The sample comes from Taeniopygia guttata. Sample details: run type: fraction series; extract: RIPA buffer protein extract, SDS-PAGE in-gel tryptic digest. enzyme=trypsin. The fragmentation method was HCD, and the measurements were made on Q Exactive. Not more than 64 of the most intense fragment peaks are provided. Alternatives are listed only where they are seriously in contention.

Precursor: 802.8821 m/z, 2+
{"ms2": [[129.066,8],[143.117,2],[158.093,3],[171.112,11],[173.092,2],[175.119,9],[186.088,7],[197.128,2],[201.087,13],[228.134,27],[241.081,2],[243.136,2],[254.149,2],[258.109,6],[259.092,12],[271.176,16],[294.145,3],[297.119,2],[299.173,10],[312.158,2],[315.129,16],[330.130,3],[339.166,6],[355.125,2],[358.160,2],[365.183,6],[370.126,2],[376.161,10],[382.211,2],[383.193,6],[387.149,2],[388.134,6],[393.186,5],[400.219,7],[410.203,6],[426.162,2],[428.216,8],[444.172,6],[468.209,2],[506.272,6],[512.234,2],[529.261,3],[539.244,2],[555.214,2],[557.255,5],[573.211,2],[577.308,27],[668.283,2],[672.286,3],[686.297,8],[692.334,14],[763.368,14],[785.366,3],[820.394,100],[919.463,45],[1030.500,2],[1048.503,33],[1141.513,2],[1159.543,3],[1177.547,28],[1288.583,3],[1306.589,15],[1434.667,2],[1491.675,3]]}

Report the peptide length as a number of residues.
It contains 15 residues.

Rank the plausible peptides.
{"LGGAEEEVGADALW[Dioxidation]R": "very likely"}

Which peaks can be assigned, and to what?
820.394 [y7]; 919.463 [y8]; 1048.503 [y9]; 1177.547 [y10]; 228.134 [b3]; 577.308 [y4]; 271.176 [a4]; 315.129 [internal-GGAE]; 1306.589 [y11]; 763.368 [y6]; 692.334 [y5]; 201.087 [internal-AE]; 259.092 [internal-EE]; 171.112 [b2]; 376.161 [y2-17]; 299.173 [b4]; 175.119 [y1]; 428.216 [b5]; 686.297 [b7]; 129.066 [internal-GA]; 186.088 [internal-GGA]; 400.219 [a5]; 258.109 [internal-GAE]; 388.134 [internal-EEE]; 506.272 [y3]; 410.203 [b5-18]; 557.255 [b6]; 393.186 [y2]; 158.093 [y1-17]; 1491.675 [y14]; 785.366 [b8]; 330.130 [internal-AEE]; 1159.543 [y10-18]; 529.261 [a6]; 1288.583 [y11-18]; 143.117 [a2]; 370.126 [internal-EEE-18]; 241.081 [internal-EE-18]; 668.283 [b7-18]; 1030.500 [y9-18]; 358.160 [internal-EEV]; 539.244 [b6-18]; 387.149 [internal-GAEE]; 173.092 [internal-AE-28]

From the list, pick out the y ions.
y1, y2, y3, y4, y5, y6, y7, y8, y9, y10, y11 and y14.

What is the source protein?
Hemoglobin alpha, subunit D (HBAD, A0A674HCY7), residues 17 to 31.

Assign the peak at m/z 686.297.
m/z 686.297 = b7; the first 7 residues (LGGAEEE), charge 1+.

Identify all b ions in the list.
b2, b3, b4, b5, b6, b7 and b8.